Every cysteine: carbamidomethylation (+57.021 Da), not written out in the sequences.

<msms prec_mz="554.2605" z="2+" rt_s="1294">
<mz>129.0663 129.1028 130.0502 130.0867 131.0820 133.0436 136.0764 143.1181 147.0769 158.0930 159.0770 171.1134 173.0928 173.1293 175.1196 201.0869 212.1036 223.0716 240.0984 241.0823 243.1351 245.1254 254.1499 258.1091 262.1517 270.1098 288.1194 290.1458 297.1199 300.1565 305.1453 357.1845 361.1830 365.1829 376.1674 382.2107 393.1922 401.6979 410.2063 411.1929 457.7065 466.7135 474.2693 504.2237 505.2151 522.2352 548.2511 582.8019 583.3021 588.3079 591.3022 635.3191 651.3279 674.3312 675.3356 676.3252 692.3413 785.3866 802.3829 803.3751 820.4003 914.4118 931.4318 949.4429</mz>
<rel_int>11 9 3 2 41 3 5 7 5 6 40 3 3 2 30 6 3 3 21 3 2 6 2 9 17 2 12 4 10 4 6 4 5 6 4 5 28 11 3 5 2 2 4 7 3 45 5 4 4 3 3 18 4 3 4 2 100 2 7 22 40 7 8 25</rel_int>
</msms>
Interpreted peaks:
y1+ +R 175.1196
y2+ +S 262.1517
y3+ +M 393.1922
y4+ +E 522.2352
y5+ +L 635.3191
y6+ +G 692.3413
y7+ +Q 820.4003
y8+ +E 949.4429
b2+ +SA 159.0770
b3+ +E 288.1194
y1-NH3+ 158.0930
y2-NH3+ 245.1254
y3-NH3+ 376.1674
y4-H2O+ 504.2237
y6-H2O+ 674.3312
y7-H2O+ 802.3829
y7-NH3+ 803.3751
y7-H2O++ 401.6979
y8-H2O+ 931.4318
y8-NH3++ 466.7135
b3-H2O+ 270.1098
a2+ 131.0820
GL-CO internal 143.1181
GL internal 171.1134
AE-CO internal 173.0928
AE internal 201.0869
EQ-H2O internal 240.0984
LE internal 243.1351
EQ internal 258.1091
GLE internal 300.1565
Putative peptide: SAEQGLEMSR
Confidence: 99%
PTMs: none | Monoisotopic mass: 1106.5026 Da | Matched intensity: 78% | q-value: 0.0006 | Protein's organism: Homo sapiens | Observed mass: 1106.506 Da | Order not fixed by the main ion series: S1-A2

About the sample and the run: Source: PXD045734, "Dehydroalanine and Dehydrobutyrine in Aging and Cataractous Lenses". Source organism: Homo sapiens. The sample: material: lens fiber cells; extract: urea-insoluble fraction. Digestion enzyme: trypsin. Precursors were fragmented using HCD; instrument: Q Exactive.